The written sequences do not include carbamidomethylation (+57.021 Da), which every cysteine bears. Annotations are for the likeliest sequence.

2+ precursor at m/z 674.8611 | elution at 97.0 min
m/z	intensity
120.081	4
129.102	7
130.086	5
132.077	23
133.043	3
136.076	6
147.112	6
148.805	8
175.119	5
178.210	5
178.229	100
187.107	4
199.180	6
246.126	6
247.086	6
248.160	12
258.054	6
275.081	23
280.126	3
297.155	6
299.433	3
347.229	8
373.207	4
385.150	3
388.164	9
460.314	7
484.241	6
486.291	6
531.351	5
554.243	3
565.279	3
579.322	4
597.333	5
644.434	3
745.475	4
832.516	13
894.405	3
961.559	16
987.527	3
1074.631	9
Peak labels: 129.10 = y1-H2O | 130.09 = y1-NH3 | 133.04 = immonium C(cam) | 147.11 = y1 | 247.09 = a2 | 248.16 = y2 | 258.05 = b2-NH3 | 275.08 = b2 | 347.23 = y3 | 373.21 = int. STLA | 388.16 = b3 | 460.31 = y4 | 531.35 = y5 | 644.43 = y6 | 745.48 = y7 | 832.52 = y8 | 961.56 = y9 | 1074.63 = y10
Top candidate: NCLESTLALVTK, probability 0.99
Formula: C57H101N15O20S | Monoisotopic mass: 1347.7068 Da | Share of listed intensity explained: 40% | Backbone bonds with an ion: 10 of 11 | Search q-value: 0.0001 | Residues the ladder does not order: N1-C2

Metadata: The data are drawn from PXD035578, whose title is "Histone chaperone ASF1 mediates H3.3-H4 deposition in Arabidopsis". Organism: Arabidopsis thaliana. Digestion protease: trypsin. Frag. method: HCD.